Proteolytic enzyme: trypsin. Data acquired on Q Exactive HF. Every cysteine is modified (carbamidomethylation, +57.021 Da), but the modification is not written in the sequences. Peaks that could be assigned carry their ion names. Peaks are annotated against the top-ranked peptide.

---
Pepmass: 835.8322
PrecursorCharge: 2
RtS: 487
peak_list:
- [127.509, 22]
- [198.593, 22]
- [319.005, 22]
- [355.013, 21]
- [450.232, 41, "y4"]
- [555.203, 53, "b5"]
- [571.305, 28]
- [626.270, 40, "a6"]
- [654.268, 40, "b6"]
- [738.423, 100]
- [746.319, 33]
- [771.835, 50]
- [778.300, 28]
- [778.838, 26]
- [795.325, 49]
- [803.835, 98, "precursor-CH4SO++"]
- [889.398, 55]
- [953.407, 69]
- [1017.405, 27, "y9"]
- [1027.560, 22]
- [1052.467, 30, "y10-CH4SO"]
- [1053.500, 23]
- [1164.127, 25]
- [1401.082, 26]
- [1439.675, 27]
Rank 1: DMGNHVSM(ox)M(ox)ADSTSR
Confidence: tentative
Next best: none found
Neutral mass: 1669.650 Da